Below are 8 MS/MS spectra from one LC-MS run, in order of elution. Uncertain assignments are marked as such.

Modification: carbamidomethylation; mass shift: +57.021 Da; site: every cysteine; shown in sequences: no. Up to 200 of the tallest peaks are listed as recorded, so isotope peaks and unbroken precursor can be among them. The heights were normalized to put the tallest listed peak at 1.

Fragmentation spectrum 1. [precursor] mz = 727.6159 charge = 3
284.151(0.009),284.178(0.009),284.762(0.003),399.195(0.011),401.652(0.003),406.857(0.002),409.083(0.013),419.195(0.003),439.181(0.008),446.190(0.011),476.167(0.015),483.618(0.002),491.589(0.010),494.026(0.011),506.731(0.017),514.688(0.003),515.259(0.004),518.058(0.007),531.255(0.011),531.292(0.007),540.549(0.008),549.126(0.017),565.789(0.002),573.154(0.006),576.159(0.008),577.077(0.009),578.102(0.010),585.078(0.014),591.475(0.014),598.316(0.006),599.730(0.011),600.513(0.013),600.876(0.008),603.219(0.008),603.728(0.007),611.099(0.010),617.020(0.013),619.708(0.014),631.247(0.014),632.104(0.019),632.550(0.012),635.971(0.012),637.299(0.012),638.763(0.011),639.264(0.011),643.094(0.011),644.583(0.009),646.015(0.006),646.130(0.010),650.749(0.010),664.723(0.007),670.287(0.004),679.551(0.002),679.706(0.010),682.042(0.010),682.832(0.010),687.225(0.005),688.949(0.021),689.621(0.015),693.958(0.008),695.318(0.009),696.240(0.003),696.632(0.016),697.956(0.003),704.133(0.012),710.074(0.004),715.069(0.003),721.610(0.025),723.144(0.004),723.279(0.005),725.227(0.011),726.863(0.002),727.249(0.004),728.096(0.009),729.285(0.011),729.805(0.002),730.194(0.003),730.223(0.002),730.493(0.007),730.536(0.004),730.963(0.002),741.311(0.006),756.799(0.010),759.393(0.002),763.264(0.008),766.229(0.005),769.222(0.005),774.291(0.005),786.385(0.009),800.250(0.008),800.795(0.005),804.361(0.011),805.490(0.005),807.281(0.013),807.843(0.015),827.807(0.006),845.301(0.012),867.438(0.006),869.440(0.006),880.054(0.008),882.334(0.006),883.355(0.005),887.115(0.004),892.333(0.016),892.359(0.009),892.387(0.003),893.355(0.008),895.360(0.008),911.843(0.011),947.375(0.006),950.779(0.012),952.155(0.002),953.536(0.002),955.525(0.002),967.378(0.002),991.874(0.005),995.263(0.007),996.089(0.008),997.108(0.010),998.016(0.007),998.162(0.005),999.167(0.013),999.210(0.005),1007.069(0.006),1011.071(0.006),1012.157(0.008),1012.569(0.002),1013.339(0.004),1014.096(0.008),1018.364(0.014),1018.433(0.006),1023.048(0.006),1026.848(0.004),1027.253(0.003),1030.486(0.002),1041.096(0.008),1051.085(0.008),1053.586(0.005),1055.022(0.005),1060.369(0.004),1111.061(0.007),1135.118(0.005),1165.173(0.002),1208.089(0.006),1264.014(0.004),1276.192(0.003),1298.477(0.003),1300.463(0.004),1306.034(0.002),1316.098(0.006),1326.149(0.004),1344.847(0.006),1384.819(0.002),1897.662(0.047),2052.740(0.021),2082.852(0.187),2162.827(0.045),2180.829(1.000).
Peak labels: [(399.195, "y_3+"), (446.190, "b_4+"), (721.610, "precursor-H2O+++"), (763.264, "b_13++"), (911.843, "y_15++"), (967.378, "b_9-H3PO4+"), (1018.364, "y_17-NH3++"), (1298.477, "b_12-H3PO4+"), (1897.662, "b_16+"), (2052.740, "y_17+"), (2180.829, "precursor+")]
Best match: KDDSHS[Phospho]AEDSEDEKEDHK
How sure: toss-up, 45%
Also possible: KDDSHSAEDS[Phospho]EDEKEDHK - toss-up, 40%
Positional isomers that this scan does not fully resolve.

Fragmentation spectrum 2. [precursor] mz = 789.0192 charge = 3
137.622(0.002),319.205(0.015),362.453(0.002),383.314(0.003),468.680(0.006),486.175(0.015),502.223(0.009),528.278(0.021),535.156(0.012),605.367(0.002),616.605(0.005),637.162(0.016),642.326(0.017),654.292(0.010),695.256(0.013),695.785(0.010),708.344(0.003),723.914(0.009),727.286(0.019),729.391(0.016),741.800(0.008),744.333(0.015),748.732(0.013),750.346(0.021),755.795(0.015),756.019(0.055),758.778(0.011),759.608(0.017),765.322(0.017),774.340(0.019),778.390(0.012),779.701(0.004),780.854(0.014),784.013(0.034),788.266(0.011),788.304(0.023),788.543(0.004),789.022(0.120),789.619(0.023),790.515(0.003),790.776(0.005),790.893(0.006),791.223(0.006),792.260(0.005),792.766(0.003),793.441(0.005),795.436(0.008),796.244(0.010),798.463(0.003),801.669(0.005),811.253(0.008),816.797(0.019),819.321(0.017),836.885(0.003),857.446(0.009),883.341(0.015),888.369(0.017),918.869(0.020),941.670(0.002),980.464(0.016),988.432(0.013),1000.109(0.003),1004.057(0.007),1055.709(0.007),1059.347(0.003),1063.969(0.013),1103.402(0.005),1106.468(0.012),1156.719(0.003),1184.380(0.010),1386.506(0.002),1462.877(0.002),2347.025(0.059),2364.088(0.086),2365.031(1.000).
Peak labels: [(486.175, "b_4+"), (729.391, "y_7+"), (811.253, "b_7+"), (857.446, "y_8+"), (883.341, "b_16++"), (918.869, "b_17++"), (1063.969, "y_20++"), (1184.380, "b_11+"), (2365.031, "precursor+")]
Best match: HTSCS[Phospho]SAGNDSKPVQEAPSVAR
How sure: long shot, 25%
Also possible: HTS[Phospho]CSSAGNDSKPVQEAPSVAR - long shot, 20%; HTSCSS[Phospho]AGNDSKPVQEAPSVAR - long shot, 20%; HTSCSSAGNDS[Phospho]KPVQEAPSVAR - long shot, 15%
Positional isomers that this scan does not fully resolve.

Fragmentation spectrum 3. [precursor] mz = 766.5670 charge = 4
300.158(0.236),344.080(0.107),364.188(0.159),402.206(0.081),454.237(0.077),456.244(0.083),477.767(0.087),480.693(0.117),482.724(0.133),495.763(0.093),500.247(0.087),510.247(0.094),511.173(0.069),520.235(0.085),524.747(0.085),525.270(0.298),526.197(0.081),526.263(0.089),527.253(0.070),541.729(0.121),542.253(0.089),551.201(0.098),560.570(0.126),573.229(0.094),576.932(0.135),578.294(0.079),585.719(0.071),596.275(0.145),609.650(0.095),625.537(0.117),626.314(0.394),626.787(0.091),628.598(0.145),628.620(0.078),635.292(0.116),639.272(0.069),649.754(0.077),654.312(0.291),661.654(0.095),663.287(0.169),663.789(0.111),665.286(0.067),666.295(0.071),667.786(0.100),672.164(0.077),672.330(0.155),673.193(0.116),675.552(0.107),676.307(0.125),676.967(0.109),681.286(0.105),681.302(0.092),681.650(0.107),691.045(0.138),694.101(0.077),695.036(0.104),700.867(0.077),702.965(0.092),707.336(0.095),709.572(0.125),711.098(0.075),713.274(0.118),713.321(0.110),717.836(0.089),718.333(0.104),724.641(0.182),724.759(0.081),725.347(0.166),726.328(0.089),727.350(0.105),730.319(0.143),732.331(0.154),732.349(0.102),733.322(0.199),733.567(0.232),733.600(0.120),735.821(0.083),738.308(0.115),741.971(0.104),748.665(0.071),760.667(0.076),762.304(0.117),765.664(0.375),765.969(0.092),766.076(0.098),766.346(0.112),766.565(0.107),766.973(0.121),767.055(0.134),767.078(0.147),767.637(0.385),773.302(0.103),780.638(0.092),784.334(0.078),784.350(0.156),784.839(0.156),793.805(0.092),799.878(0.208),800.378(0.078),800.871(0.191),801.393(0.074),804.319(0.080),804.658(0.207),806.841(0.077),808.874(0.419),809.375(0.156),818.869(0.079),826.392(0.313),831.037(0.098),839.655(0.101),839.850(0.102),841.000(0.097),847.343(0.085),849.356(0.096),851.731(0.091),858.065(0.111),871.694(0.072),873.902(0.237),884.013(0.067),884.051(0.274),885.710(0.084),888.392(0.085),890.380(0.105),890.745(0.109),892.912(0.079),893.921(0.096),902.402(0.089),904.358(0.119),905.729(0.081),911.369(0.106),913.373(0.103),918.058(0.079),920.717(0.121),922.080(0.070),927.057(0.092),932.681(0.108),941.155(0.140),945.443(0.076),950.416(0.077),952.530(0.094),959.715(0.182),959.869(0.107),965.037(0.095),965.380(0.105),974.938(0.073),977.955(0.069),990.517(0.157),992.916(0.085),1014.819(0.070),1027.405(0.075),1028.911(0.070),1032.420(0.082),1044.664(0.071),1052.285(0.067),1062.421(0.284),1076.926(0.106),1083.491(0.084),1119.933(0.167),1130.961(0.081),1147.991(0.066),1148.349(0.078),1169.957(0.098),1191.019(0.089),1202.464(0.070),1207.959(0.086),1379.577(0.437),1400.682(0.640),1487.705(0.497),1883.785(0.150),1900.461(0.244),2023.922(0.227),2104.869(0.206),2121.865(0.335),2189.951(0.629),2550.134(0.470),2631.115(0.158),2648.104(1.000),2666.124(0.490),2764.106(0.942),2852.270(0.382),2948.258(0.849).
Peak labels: [(300.158, "b_3+"), (454.237, "b_5+"), (495.763, "y_9++"), (525.270, "b_6+"), (626.314, "y_5+"), (654.312, "b_7+"), (672.330, "y_12++"), (707.336, "b_8-H2O+"), (725.347, "b_8+"), (762.304, "precursor-NH3++++"), (766.565, "precursor++++"), (784.350, "y_14++"), (799.878, "y_15-H3PO4++"), (800.378, "y_15-H3PO4++ isotope"), (826.392, "b_9+"), (839.850, "y_15-H2O++"), (892.912, "y_17-H3PO4++"), (913.373, "y_16++"), (965.037, "y_27+++"), (990.517, "y_9+"), (1062.421, "b_11-H2O+"), (1083.491, "b_12-H3PO4+"), (1169.957, "b_23++"), (1400.682, "y_13+"), (2666.124, "y_26-H3PO4+"), (2764.106, "y_26+")]
Best match: VAEPGAEATSS[Phospho]TGEES[Phospho]GSEHPPAVPMHNK
How sure: long shot, 30%
Also possible: VAEPGAEATS[Phospho]S[Phospho]TGEESGSEHPPAVPMHNK - long shot, 20%; VAEPGAEATS[Phospho]STGEES[Phospho]GSEHPPAVPMHNK - long shot, 15%; VAEPGAEATSST[Phospho]GEES[Phospho]GSEHPPAVPMHNK - long shot, 10%
Positional isomers that this scan does not fully resolve.

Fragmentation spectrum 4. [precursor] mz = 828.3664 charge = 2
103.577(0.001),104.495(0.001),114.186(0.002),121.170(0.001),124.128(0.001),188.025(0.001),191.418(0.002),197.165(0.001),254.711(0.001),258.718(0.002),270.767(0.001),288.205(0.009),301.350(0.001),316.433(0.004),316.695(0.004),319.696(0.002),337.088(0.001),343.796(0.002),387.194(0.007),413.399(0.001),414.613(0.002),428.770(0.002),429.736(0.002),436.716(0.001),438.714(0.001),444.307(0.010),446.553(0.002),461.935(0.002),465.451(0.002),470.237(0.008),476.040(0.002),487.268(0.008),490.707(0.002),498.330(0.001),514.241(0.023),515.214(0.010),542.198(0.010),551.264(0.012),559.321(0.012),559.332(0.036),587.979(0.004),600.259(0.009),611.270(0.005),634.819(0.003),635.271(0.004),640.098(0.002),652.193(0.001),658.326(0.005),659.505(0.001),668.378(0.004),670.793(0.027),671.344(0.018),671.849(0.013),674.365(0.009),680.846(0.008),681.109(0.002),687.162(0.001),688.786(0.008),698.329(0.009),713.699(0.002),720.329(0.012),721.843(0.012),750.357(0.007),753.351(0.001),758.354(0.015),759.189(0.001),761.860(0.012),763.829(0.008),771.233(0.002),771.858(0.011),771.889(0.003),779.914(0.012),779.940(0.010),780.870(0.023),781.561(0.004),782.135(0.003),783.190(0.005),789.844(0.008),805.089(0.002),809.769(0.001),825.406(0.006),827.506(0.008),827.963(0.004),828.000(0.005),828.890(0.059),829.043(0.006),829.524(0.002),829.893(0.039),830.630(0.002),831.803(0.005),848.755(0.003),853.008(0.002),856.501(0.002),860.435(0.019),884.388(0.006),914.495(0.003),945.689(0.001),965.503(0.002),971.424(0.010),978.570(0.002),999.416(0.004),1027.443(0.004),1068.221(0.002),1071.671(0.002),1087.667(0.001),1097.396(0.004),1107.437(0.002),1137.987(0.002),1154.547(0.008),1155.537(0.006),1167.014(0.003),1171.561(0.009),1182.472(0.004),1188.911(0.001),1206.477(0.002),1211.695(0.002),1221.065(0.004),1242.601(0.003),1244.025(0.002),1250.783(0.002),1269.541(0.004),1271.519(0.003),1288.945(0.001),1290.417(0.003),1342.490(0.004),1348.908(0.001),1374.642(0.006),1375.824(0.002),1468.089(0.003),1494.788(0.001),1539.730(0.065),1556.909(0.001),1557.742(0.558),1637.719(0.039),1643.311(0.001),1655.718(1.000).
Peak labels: [(288.205, "y_2+"), (387.194, "b_4+"), (444.307, "y_3+"), (559.332, "y_4+"), (635.271, "y_11++"), (670.793, "y_12++"), (671.344, "y_13-H3PO4++"), (671.849, "y_13-H3PO4++ isotope"), (674.365, "y_5+"), (720.329, "y_13++"), (860.435, "y_6+"), (884.388, "b_10-H3PO4+"), (999.416, "b_11-H3PO4+"), (1027.443, "y_7+"), (1097.396, "b_11+"), (1171.561, "y_11-H3PO4+"), (1242.601, "y_12-H3PO4+"), (1269.541, "y_11+"), (1655.718, "precursor+")]
Best match: SEVAAGGGS[Phospho]WDDRLR
How sure: very likely, 90%

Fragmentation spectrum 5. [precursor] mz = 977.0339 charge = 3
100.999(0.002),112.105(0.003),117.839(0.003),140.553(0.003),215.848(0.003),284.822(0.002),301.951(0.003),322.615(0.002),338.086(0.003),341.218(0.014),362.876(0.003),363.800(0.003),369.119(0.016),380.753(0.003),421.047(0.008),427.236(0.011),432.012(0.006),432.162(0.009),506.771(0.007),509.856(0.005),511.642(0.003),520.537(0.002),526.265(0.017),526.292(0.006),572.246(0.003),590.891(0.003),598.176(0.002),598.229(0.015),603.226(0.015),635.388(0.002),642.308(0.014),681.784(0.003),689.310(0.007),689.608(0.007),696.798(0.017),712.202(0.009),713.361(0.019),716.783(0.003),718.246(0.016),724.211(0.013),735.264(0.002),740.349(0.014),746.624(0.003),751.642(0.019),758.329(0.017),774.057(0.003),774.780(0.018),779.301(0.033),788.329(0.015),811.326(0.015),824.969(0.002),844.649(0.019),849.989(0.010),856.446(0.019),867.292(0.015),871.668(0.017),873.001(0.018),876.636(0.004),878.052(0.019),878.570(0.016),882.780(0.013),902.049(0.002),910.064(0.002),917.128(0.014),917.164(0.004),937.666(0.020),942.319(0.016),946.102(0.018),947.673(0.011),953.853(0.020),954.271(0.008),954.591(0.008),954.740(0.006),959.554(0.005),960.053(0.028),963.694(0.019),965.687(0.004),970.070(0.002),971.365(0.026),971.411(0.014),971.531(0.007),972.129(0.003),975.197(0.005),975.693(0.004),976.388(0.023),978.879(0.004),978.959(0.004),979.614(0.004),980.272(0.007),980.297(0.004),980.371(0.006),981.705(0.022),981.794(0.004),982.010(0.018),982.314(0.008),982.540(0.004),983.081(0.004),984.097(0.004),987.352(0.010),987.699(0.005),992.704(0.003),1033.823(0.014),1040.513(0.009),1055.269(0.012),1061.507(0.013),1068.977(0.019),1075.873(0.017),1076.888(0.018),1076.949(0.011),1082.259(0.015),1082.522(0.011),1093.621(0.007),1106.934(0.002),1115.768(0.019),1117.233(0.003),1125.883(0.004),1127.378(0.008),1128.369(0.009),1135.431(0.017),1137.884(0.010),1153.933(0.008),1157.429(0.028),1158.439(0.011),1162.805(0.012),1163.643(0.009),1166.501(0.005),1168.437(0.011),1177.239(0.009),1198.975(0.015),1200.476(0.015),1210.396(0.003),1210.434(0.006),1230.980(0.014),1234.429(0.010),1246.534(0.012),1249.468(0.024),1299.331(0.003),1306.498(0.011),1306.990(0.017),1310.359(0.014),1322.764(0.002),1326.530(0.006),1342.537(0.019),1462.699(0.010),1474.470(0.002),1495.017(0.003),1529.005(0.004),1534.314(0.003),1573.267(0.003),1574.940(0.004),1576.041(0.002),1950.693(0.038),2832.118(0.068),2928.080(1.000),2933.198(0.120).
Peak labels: [(432.162, "b_4+"), (598.229, "b_6-H2O+"), (779.301, "b_7+"), (953.853, "y_15++"), (971.365, "precursor-NH3+++"), (1135.431, "b_20++"), (1157.429, "y_18++"), (1168.437, "b_10-H2O+"), (1249.468, "y_20++"), (1306.498, "y_21++"), (1306.990, "y_21++ isotope")]
Best match: EGMNPSYDEYADSDEDQHDAY[Phospho]LER
How sure: toss-up, 50%
Also possible: EGMNPSYDEYADS[Phospho]DEDQHDAYLER - long shot, 25%; EGMNPSYDEY[Phospho]ADSDEDQHDAYLER - long shot, 10%
Positional isomers that this scan does not fully resolve.

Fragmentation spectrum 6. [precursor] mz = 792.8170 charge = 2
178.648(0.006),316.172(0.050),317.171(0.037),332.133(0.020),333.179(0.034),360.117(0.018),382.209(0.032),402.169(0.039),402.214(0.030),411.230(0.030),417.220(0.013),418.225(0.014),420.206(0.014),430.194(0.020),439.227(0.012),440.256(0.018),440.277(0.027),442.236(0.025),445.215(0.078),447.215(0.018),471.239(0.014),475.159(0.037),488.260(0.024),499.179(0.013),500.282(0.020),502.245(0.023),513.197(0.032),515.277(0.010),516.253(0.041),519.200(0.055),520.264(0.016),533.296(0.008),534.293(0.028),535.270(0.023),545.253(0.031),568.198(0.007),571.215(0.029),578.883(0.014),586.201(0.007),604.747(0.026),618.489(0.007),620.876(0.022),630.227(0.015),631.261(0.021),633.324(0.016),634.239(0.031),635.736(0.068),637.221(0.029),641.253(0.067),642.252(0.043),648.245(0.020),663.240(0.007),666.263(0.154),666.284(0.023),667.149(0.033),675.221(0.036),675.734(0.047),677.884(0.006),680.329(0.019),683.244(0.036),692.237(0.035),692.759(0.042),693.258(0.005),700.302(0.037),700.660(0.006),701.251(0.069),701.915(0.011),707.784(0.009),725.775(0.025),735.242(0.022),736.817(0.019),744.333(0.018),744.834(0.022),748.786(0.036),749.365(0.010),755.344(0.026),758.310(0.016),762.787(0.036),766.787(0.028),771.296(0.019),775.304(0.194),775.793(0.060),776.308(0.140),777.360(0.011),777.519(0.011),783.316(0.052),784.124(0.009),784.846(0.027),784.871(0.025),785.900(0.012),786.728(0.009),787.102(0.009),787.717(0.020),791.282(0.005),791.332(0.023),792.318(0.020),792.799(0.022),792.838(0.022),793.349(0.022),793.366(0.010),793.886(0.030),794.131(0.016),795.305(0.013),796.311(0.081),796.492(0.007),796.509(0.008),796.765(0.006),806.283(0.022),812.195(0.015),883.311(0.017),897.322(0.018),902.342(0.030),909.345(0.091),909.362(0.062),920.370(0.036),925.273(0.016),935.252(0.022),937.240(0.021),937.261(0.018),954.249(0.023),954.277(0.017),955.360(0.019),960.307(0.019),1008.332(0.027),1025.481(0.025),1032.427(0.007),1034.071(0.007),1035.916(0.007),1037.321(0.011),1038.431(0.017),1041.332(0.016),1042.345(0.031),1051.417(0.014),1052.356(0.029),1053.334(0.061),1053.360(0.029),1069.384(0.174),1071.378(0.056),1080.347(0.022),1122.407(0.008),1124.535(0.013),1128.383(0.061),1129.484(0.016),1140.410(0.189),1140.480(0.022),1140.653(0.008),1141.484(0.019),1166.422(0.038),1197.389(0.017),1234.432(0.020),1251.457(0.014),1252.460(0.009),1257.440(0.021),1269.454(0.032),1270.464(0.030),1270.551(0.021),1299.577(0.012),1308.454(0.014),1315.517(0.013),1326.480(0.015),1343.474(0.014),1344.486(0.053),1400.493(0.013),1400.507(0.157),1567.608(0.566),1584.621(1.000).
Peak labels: [(316.172, "b_3+"), (417.220, "a_4+"), (445.215, "b_4+"), (475.159, "int EACN"), (516.253, "b_5+"), (519.200, "y_3+"), (648.245, "y_4-H2O+"), (666.263, "y_4+"), (692.237, "y_10-NH3++"), (748.786, "y_11-NH3++"), (795.305, "y_5+"), (902.342, "b_8-NH3+"), (909.345, "y_6+"), (1052.356, "y_7-NH3+"), (1053.360, "y_7-NH3+ isotope"), (1069.384, "y_7+"), (1122.407, "y_8-H2O+"), (1140.410, "y_8+"), (1251.457, "y_9-H2O+"), (1252.460, "y_9-H2O+ isotope"), (1269.454, "y_9+"), (1270.464, "y_9+ isotope"), (1400.507, "y_10+"), (1584.621, "precursor+")]
Best match: ALMEACNEFY[Phospho]TR
How sure: near certain, 99%

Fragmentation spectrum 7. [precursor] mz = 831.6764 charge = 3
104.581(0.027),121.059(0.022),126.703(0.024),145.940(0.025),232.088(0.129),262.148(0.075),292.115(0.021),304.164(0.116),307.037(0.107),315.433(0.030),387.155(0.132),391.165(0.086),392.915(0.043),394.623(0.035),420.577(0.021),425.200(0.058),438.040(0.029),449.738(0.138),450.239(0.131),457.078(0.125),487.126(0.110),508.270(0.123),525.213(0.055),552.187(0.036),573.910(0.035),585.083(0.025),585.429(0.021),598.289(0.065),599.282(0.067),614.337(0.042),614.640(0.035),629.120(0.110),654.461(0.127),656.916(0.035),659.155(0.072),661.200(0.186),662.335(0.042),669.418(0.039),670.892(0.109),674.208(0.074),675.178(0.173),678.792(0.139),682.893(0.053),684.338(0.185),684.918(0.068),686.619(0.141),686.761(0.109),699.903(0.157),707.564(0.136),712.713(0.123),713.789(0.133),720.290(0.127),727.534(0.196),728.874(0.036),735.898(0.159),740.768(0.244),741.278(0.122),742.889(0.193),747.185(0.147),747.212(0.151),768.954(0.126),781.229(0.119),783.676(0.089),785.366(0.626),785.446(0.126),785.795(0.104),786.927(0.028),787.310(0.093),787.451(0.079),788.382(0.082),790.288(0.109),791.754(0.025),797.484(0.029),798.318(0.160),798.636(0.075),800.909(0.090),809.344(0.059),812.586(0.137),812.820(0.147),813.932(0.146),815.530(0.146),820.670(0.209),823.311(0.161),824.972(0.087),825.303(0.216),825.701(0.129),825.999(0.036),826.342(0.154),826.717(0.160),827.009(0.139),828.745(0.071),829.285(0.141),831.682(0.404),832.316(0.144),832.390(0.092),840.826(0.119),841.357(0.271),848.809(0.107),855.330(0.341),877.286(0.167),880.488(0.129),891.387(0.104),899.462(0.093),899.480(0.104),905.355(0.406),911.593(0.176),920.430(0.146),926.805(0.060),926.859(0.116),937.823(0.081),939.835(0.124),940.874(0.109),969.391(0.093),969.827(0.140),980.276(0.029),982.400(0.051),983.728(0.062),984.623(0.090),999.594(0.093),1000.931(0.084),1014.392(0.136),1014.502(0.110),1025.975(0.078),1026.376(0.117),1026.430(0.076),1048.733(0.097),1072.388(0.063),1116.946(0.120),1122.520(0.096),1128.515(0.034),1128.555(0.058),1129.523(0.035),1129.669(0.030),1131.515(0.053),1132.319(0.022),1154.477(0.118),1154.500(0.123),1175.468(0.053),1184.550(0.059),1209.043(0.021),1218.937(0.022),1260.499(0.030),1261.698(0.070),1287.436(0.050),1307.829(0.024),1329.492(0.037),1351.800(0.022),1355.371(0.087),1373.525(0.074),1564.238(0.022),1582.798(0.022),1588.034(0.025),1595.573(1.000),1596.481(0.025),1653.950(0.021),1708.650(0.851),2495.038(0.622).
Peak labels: [(387.155, "b_4+"), (425.200, "y_3+"), (449.738, "y_8++"), (450.239, "y_8++ isotope"), (599.282, "int PWLSD"), (740.768, "b_12++"), (785.366, "y_7+"), (787.310, "y_13++"), (825.999, "precursor-NH3+++"), (831.682, "precursor+++"), (905.355, "b_15++"), (920.430, "b_8+"), (1128.515, "y_10+"), (1129.523, "y_10+ isotope"), (1595.573, "b_13+"), (1708.650, "b_14+")]
Best match: DAEAHPWLSDY[Phospho]DDLTSATYDK
How sure: very likely, 90%

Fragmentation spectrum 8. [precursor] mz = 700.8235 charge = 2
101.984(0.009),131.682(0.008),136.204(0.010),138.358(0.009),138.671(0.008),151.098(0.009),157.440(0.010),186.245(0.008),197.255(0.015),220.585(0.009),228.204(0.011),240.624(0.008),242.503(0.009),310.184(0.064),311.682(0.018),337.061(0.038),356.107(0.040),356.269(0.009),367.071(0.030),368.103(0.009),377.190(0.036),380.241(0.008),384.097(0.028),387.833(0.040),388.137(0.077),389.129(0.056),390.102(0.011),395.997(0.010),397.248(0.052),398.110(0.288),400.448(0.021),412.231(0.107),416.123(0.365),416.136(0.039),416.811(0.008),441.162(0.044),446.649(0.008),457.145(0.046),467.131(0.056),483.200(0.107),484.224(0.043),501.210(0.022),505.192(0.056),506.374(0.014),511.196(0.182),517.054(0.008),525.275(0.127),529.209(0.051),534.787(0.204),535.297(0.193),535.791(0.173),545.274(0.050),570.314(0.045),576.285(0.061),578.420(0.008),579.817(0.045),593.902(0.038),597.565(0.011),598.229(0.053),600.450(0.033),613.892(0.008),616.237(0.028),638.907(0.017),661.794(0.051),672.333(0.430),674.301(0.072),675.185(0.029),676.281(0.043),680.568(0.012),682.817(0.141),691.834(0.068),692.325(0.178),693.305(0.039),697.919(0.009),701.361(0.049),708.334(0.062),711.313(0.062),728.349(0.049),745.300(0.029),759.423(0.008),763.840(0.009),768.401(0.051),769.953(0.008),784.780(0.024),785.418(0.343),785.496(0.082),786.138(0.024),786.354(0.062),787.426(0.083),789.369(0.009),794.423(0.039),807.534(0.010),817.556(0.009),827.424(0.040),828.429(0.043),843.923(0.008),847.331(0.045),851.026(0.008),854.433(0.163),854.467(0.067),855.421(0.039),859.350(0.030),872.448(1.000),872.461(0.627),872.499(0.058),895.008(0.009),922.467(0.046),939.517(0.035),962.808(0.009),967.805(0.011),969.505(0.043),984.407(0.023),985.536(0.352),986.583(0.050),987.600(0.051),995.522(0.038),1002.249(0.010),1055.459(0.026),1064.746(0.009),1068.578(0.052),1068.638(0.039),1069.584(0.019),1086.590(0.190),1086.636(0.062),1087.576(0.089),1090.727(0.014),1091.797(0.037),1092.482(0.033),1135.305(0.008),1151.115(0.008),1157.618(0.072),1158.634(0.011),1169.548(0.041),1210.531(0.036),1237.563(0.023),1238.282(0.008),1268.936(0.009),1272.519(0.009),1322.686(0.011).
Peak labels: [(398.110, "b_3-H2O+"), (416.123, "b_3+"), (501.210, "a_4+"), (511.196, "b_4-H2O+"), (525.275, "y_4+"), (529.209, "b_4+"), (534.787, "y_9-H2O++"), (570.314, "y_10-H2O++"), (598.229, "b_5-H2O+"), (616.237, "b_5+"), (672.333, "y_5+"), (691.834, "precursor-H2O++"), (692.325, "precursor-NH3++"), (711.313, "b_6-H2O+"), (768.401, "y_6-NH3+"), (785.418, "y_6+"), (854.433, "y_7-H2O+"), (855.421, "y_7-NH3+"), (872.448, "y_7+"), (985.536, "y_8+"), (1068.578, "y_9-H2O+"), (1069.584, "y_9-H2O+ isotope"), (1086.590, "y_9+"), (1157.618, "y_10+")]
Best match: Y[Phospho]ATLSLFNTYK
How sure: very likely, 90%

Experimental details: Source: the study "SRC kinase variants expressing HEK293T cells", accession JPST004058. The sample was sourced from Homo sapiens. HEK293T cells expressing GFP-fused SRC kinase domain variants were compared with GFP-only control cells. Phosphopeptides were enriched and analysed by phosphoproteomics to study the effects of the variants. Sample details: strain: HEK293T; material: cell lysate; extract: TiO2 phosphopeptide enrichment. Digested with trypsin.